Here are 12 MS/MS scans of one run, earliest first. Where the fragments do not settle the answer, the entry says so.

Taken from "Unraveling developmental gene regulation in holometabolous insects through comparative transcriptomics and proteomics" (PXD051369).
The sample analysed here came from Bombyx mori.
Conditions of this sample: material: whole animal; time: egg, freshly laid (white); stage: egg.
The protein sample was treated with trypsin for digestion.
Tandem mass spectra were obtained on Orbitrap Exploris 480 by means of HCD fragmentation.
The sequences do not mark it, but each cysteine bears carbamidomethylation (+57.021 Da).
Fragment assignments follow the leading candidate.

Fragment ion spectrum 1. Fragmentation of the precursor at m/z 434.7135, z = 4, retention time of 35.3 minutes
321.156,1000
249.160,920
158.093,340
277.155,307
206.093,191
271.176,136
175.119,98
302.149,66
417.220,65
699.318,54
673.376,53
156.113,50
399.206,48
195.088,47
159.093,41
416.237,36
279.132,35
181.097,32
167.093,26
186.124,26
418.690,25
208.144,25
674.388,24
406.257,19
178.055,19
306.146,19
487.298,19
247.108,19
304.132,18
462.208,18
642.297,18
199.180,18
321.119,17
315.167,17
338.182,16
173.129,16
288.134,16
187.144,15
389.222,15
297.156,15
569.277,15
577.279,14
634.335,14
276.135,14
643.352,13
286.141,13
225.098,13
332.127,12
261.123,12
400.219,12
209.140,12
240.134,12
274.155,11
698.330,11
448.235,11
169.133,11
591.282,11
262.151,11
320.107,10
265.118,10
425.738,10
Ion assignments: 175.119 (y1), 262.151 (y2), 399.206 (y3), 642.297 (y6), 699.318 (y7), 418.690 (y8++), 462.208 (y9++), 569.277 (y11++), 186.124 (b2), 315.167 (b3), 158.093 (y1-NH3), 297.156 (b3-H2O), 159.093 (immonium W)
Likeliest peptide: GKEPWTLSHGGADHSR selected as M+1
Probability: 99%
Runners-up: nothing close
Share of listed intensity explained: 17%; Protein: Electron transfer flavoprotein-ubiquinone oxidoreductase (101743256, A0A8R1WJ30); Residues: 469-484

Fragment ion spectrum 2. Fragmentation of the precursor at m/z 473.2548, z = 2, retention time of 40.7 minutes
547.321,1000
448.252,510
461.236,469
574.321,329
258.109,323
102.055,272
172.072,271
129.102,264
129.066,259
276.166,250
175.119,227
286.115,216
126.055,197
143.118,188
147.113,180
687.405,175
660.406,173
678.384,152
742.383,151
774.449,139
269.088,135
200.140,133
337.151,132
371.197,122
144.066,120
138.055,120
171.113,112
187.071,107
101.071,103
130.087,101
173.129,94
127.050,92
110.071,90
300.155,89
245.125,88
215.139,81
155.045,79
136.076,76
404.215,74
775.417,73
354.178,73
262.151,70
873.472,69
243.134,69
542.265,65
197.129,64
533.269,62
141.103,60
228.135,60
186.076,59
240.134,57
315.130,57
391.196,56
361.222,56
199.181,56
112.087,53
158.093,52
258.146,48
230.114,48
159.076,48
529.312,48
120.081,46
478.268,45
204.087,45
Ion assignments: 147.113 (y1), 404.215 (y4), 461.236 (y5), 574.321 (y6), 687.405 (y7), 873.472 (y9), 129.066 (b2), 258.109 (b3), 371.197 (b4), 129.102 (y1-H2O), 130.087 (y1-NH3), 258.146 (y2-H2O), 101.071 (a2), 230.114 (a3), 228.135 (internal-IGG), 300.155 (internal-GEL), 315.130 (internal-GGAE), 102.055 (immonium E)
Likeliest peptide: AGELIGGAEK selected as M+1
Probability: 90%
Runners-up: nothing close
Share of listed intensity explained: 33%

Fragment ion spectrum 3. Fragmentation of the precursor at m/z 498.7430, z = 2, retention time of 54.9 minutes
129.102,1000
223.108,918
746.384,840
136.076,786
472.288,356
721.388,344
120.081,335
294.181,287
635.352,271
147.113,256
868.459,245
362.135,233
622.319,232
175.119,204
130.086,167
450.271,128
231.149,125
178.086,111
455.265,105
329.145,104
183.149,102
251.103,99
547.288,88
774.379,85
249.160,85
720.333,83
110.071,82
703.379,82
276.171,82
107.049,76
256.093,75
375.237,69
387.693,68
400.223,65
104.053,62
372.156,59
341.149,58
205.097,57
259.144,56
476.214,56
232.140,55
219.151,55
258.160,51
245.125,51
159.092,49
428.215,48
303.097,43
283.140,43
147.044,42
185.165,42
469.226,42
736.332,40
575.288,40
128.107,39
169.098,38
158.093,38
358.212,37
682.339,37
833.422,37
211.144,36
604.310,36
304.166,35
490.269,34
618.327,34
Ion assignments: 175.119 (y1), 375.237 (y3), 472.288 (y4), 635.352 (y5), 746.384 (y6), 251.103 (b2), 362.135 (b3), 158.093 (y1-NH3), 245.125 (y2-NH3), 358.212 (y3-NH3), 455.265 (y4-NH3), 618.327 (y5-NH3), 223.108 (a2), 183.149 (internal-PL-CO), 211.144 (internal-PL), 372.156 (internal-E(-18.01)YP), 136.076 (immonium Y)
Likeliest peptide: SYE(-18.01)YPLSR
Probability: 90%
Runners-up: nothing close
Share of listed intensity explained: 44%

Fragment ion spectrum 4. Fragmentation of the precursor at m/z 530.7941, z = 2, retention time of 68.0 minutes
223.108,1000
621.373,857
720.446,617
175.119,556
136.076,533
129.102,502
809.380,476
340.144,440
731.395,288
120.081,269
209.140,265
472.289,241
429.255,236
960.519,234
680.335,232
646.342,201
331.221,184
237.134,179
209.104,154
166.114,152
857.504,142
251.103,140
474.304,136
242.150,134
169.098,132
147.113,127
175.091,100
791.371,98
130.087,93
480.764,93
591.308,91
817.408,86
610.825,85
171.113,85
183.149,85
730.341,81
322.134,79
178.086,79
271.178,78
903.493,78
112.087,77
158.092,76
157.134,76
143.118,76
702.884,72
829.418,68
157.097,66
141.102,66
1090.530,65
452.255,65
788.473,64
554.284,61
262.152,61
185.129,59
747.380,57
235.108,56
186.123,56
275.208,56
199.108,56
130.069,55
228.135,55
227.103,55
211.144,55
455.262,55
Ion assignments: 175.119 (y1), 474.304 (y4), 621.373 (y5), 720.446 (y6), 857.504 (y7), 429.255 (y7++), 340.144 (b3), 158.092 (y1-NH3), 271.178 (y2-NH3), 322.134 (b3-H2O), 175.091 (a2), 112.087 (immonium R-NH3), 120.081 (immonium F)
Likeliest peptide: MAHVFSVLR selected as M+1
Probability: 99%
Runners-up: nothing close
Share of listed intensity explained: 33%; Protein: Serine/threonine-protein phosphatase (cna, Q95P82); Residues: 403-411

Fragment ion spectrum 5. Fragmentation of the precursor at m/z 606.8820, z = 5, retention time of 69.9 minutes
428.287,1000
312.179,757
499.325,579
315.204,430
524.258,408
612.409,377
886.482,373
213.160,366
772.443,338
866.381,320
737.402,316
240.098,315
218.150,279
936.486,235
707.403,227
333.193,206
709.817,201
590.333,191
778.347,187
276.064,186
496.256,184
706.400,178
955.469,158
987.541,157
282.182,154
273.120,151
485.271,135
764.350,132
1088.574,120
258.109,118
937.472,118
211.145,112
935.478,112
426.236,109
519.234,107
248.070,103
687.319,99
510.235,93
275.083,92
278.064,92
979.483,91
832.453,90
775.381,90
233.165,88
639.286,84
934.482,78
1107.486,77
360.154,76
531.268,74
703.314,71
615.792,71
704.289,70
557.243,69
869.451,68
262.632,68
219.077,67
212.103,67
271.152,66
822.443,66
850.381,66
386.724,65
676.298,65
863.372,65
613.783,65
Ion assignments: 312.179 (y2), 524.258 (y4), 262.632 (y4++), 639.286 (y5), 863.372 (y7), 557.243 (y9++), 613.783 (y10++), 687.319 (y11++), 271.152 (b2), 531.268 (b4), 866.381 (b7), 615.792 (b10++), 709.817 (b12++), 778.347 (b13++), 519.234 (b13+++)
Likeliest peptide: NRPYYGDLHNMGHVFISYSHDPDHR selected as M+3
Probability: 99%
Runners-up: nothing close
Share of listed intensity explained: 23%

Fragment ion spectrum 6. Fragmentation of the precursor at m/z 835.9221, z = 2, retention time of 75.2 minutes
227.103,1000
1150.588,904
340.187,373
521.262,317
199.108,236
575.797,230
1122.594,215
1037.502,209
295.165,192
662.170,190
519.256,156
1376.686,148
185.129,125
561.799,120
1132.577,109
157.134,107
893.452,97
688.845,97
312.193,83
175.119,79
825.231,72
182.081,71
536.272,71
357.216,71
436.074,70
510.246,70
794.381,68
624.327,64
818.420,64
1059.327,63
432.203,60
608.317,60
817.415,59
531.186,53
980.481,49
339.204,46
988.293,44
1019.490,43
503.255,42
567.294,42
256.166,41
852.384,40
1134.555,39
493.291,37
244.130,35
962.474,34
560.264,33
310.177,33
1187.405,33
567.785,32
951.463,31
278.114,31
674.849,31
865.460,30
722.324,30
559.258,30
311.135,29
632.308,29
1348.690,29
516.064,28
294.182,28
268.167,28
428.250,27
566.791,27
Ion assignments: 182.081 (y1), 295.165 (y2), 521.262 (y4), 493.291 (b5), 608.317 (b6), 794.381 (b8), 893.452 (b9), 980.481 (b10), 1037.502 (b11), 519.256 (b11++), 1150.588 (b12), 575.797 (b12++), 624.327 (b13++), 1376.686 (b14), 688.845 (b14++), 503.255 (y4-H2O), 339.204 (b4-NH3), 962.474 (b10-H2O), 1019.490 (b11-H2O), 510.246 (b11-H2O++), 1132.577 (b12-H2O), 566.791 (b12-H2O++), 865.460 (a9), 1122.594 (a12), 1348.690 (a14), 199.108 (internal-PE-CO), 227.103 (internal-PE), 244.130 (internal-VSG), 268.167 (internal-GLP), 340.187 (internal-LPE), 357.216 (internal-VSGL)
Likeliest peptide: KAVGHDGEVSGLPEIY
Probability: 99%
Runners-up: nothing close
Share of listed intensity explained: 73%; Protein: 30K protein 7 (693043, H9B440); Residues: 242-257; Termini: one end was not made by the enzyme

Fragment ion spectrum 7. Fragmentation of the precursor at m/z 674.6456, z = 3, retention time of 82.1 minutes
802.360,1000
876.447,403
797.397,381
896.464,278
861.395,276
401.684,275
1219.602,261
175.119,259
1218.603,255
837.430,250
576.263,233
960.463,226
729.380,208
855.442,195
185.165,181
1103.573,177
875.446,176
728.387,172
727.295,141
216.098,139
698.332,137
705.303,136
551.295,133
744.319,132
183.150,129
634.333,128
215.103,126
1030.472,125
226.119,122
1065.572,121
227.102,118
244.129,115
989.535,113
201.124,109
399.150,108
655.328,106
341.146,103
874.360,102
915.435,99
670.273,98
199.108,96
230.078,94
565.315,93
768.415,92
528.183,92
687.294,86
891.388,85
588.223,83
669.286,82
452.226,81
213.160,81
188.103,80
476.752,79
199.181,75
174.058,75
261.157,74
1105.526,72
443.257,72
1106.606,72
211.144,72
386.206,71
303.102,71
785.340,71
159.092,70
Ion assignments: 576.263 (y5), 705.303 (y6), 802.360 (y7), 401.684 (y7++), 915.435 (y8), 1030.472 (y9), 216.098 (b2), 588.223 (b6), 687.294 (b7), 744.319 (b8), 891.388 (b9), 386.206 (y3-H2O), 785.340 (y7-NH3), 669.286 (b7-H2O), 670.273 (b7-NH3), 727.295 (b8-NH3), 874.360 (b9-NH3), 188.103 (a2), 399.150 (internal-PEGD)
Likeliest peptide: NTGAEDVGFVDIPEGDEQK selected as M+2
Probability: 99%
Runners-up: nothing close
Share of listed intensity explained: 32%

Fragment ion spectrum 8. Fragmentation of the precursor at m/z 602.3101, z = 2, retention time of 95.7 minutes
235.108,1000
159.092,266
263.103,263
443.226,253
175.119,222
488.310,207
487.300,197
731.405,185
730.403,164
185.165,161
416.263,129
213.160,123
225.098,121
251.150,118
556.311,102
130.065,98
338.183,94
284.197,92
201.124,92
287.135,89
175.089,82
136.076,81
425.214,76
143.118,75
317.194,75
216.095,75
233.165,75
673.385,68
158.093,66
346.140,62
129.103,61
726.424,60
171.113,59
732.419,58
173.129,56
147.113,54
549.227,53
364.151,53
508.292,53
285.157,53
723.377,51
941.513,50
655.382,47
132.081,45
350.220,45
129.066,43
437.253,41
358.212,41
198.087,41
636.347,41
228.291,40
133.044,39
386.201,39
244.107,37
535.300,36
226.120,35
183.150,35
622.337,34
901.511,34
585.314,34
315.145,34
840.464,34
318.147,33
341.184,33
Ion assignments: 443.226 (y4), 556.311 (y5), 655.382 (y6), 726.424 (y7), 840.464 (y8), 941.513 (y9), 263.103 (b2), 364.151 (b3), 549.227 (b5), 201.124 (y2-H2O), 425.214 (y4-H2O), 346.140 (b3-H2O), 235.108 (a2), 284.197 (internal-AVI), 285.157 (internal-NAV), 287.135 (internal-TNA), 338.183 (internal-IHS), 350.220 (internal-VIH), 437.253 (internal-VIHS)
Likeliest peptide: DFTNAVIHSLS
Probability: 90%
Runners-up: nothing close
Share of listed intensity explained: 41%

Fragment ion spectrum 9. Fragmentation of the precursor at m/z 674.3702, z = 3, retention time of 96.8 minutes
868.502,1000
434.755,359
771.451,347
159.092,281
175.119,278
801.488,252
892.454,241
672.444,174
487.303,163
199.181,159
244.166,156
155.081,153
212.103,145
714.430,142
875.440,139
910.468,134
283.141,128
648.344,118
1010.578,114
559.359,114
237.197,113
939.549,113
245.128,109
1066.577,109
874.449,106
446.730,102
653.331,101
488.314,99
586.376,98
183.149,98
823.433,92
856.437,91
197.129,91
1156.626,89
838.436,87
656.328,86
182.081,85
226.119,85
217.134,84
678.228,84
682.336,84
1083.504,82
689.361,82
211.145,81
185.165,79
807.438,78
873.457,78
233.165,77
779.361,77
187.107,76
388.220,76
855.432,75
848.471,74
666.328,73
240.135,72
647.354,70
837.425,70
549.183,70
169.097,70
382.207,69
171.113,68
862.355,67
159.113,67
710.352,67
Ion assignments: 175.119 (y1), 487.303 (y5), 586.376 (y6), 714.430 (y8), 771.451 (y9), 868.502 (y10), 434.755 (y10++), 939.549 (y11), 1010.578 (y12), 155.081 (b2), 226.119 (b3), 653.331 (b8), 710.352 (b9), 823.433 (b10), 910.468 (b11), 892.454 (b11-H2O), 159.113 (internal-SV-CO), 169.097 (internal-PA), 171.113 (internal-LG), 187.107 (internal-SV), 212.103 (internal-PGG), 240.135 (internal-PAA), 283.141 (internal-APGG), 382.207 (internal-PGGAV)
Likeliest peptide: GPAADGALGLSVAAPGGAVAAVAR selected as M+2
Probability: 99%
Runners-up: nothing close
Share of listed intensity explained: 50%

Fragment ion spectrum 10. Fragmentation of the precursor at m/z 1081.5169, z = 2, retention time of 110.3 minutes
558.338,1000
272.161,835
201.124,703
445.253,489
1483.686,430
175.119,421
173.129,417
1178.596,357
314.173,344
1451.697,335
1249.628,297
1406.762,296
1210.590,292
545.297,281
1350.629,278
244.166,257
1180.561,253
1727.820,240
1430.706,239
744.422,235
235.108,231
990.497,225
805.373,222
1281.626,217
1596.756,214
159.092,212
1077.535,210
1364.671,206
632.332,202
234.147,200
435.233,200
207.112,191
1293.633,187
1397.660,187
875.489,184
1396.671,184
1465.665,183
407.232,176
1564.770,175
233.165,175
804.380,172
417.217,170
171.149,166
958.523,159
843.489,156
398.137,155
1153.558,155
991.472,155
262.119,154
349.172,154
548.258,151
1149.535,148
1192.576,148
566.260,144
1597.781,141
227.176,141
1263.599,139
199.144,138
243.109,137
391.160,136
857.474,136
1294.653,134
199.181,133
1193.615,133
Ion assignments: none made
Likeliest peptide: no confident match

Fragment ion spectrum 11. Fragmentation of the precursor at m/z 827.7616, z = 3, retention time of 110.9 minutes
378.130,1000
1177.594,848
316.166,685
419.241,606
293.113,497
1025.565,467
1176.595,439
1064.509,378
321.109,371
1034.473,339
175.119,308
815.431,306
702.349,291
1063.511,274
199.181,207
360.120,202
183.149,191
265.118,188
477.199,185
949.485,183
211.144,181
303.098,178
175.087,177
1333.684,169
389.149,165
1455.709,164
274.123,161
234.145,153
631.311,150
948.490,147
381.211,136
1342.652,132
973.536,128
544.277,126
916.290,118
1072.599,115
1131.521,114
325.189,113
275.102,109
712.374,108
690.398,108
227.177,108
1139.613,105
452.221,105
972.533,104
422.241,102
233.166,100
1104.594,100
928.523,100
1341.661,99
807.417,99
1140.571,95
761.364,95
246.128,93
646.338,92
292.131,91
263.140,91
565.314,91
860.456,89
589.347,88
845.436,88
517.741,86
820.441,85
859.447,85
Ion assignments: 234.145 (y2), 381.211 (y3), 544.277 (y4), 631.311 (y5), 702.349 (y6), 815.431 (y7), 928.523 (y8), 1025.565 (y9), 1139.613 (y10), 274.123 (b2), 389.149 (b3), 1034.473 (b8), 517.741 (b8++), 1131.521 (b9), 1341.661 (b11), 1455.709 (b12), 246.128 (a2), 325.189 (internal-PLN), 422.241 (internal-PPLN)
Likeliest peptide: LCDFINRDPPLNPLLASYFSK selected as M+1
Probability: 99%
Runners-up: nothing close
Share of listed intensity explained: 25%

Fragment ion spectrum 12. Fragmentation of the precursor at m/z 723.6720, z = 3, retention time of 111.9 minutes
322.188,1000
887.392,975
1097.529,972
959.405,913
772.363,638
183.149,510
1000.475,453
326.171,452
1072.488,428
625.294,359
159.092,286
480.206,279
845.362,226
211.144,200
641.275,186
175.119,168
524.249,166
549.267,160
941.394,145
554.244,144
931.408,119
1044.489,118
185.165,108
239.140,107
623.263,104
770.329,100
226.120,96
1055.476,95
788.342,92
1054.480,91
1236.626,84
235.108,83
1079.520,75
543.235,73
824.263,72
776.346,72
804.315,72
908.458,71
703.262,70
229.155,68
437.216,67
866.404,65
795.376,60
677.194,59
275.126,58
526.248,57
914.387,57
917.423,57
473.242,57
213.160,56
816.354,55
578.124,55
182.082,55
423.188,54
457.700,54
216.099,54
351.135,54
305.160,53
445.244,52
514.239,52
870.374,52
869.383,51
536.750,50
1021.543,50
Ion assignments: 175.119 (y1), 322.188 (y2), 437.216 (y3), 524.249 (y4), 625.294 (y5), 772.363 (y6), 887.392 (y7), 1000.475 (y8), 1097.529 (y9), 549.267 (y9++), 554.244 (b4), 641.275 (b5), 788.342 (b6), 845.362 (b7), 423.188 (b7++), 959.405 (b8), 480.206 (b8++), 1072.488 (b9), 536.750 (b9++), 305.160 (y2-NH3), 869.383 (y7-H2O), 1079.520 (y9-H2O), 239.140 (b2-H2O), 623.263 (b5-H2O), 770.329 (b6-H2O), 941.394 (b8-H2O), 1054.480 (b9-H2O), 229.155 (a2), 526.248 (a4), 931.408 (a8), 1044.489 (a9), 183.149 (internal-LP-CO), 211.144 (internal-LP), 235.108 (internal-SF), 326.171 (internal-PLD), 473.242 (internal-PLDF), 1055.476 (b9-H2O isotope)
Likeliest peptide: (+42.01)-ITCHSFGNLPLDFTSDFR
Probability: 85%
Runners-up: nothing close
Share of listed intensity explained: 83%